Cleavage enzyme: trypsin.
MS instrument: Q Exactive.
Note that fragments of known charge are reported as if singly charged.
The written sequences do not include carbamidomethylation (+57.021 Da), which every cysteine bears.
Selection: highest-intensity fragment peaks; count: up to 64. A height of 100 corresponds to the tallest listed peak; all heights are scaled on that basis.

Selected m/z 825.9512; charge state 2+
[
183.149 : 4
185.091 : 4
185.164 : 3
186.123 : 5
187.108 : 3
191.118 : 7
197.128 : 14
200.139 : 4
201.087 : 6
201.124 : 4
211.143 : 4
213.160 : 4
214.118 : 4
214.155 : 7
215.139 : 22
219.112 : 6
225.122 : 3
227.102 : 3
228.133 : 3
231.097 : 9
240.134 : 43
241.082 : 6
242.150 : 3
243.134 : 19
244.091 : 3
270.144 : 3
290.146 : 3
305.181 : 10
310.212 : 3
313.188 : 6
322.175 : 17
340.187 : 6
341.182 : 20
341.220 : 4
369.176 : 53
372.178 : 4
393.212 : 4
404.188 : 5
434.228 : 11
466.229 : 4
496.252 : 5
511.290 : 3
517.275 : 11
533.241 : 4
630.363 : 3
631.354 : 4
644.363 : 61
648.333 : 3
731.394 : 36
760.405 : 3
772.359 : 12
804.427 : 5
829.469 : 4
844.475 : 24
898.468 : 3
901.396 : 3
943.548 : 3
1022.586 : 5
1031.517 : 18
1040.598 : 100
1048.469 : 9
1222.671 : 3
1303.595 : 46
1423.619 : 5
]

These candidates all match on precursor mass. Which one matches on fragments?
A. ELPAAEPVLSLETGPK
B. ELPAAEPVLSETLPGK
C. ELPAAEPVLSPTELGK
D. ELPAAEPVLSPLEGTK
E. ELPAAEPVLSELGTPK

D, peptide ELPAAEPVLSPLEGTK. Matched fragment ions of the b and y series: 7 for A, 7 for B, 7 for C, 9 for D and 7 for E.

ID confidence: 99%
Fragment assignments:
183.15  int(LP-CO)
185.09  int(SP)
185.16  int(VL-CO)
197.13  int(PV)
201.09  int(AE)
201.12  int(LS)
211.14  int(LP)
213.16  int(VL)
215.14  a2
225.12  b2-H2O
227.10  int(EP)
240.13  int(PAA)
243.13  b2
305.18  y3
310.21  int(PVL)
322.18  b3-H2O
340.19  b3
369.18  int(PAAE)
393.21  b4-H2O
434.23  y4
466.23  int(PAAEP)
644.36  y6
731.39  y7
844.48  y8
943.55  y9
1022.59  y10-H2O
1040.60  y10
1222.67  y12-H2O